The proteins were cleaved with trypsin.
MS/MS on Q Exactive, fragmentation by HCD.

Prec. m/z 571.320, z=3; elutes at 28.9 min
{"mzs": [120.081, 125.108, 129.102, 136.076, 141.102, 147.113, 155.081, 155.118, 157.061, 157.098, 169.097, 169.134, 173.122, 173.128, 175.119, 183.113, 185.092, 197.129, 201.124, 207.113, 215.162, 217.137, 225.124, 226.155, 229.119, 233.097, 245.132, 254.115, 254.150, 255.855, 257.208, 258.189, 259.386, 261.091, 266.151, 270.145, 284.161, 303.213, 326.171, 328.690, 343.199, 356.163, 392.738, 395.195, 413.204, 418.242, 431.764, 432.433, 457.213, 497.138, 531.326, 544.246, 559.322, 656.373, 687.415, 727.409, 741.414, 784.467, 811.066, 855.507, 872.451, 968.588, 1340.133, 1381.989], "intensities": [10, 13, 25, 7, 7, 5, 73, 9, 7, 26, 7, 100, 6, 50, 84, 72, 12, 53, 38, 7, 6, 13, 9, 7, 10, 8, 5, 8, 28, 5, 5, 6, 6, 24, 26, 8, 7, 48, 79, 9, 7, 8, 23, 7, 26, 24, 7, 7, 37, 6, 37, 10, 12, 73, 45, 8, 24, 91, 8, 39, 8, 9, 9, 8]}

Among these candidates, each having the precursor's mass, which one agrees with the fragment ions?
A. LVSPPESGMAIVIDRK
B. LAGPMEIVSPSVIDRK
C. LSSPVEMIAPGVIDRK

The answer is LSSPVEMIAPGVIDRK, option C. Matched b and y ions per candidate: 4 for A, 4 for B and 10 for C.

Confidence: high, 99%
Labelled peaks:
147.113 y1
303.213 y2
418.242 y3
531.326 y4
687.415 y6
784.467 y7
392.738 y7^2
855.507 y8
968.588 y9
201.124 b2
129.102 y1-H2O
183.113 b2-H2O
270.145 b3-H2O
173.128 a2
254.150 internal PGV
266.151 internal SPV-H2O
284.161 internal SPV
326.171 internal PVE
413.204 internal SPVE
457.213 internal PVEM